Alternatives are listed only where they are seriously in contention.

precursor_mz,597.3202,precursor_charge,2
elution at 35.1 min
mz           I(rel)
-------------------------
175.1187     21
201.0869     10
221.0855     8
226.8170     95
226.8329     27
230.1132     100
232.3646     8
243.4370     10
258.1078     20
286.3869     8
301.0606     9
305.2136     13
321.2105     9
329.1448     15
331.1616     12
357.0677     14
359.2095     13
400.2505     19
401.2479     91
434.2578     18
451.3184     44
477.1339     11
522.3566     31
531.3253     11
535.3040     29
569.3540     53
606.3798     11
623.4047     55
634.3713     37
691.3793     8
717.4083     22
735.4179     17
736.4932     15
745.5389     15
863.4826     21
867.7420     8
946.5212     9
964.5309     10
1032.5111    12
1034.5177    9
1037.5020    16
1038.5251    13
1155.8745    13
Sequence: (tmtpro)-ETVTQTPN [99%]
Modified residues: a TMTpro tag on the N-terminus | Theoretical neutral mass: 1192.6260 Da | Error: -0.1 ppm | Explained intensity: 30% | Backbone bonds with an ion: 6 of 7 | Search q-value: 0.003 | Neutral mass: 1192.626 Da | Order taken from the database: P7-N8
Peaks accounted for: {"230.11": "y2", "331.16": "y3", "434.26": "b1", "535.30": "b2", "634.37": "b3", "735.42": "b4", "863.48": "b5", "964.53": "b6", "717.41": "b4-H2O", "946.52": "b6-H2O", "606.38": "a3", "305.21": "tag ion"}

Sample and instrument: The peptides result from digestion with trypsin. Tandem mass spectra were obtained on Orbitrap Fusion Lumos.